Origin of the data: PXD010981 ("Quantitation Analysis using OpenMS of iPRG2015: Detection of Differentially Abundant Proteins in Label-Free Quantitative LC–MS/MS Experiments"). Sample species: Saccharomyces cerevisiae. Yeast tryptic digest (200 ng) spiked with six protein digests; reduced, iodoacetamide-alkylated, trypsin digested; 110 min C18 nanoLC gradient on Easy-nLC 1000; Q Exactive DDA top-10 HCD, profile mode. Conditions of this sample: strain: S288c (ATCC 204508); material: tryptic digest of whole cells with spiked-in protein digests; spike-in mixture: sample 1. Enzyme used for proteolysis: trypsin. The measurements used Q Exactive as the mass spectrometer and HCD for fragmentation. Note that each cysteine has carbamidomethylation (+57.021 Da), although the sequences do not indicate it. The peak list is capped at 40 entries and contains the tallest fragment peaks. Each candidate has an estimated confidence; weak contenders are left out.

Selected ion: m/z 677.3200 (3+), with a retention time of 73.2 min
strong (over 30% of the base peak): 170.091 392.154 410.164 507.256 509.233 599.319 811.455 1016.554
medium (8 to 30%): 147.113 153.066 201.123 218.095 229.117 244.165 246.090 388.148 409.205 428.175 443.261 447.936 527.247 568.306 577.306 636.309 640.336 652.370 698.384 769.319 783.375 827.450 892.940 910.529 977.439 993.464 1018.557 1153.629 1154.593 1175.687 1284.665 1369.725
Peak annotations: y9 1016.554, y10 +H 1153.629, y10^2 577.306, y11 +M 1284.665, y17^2 892.940, b2 +NM 246.090, y10-H2O^2 568.306, a2 218.095
Sequence: NMGGDSAIMHPSQMVISVR
Confidence: about even, 60%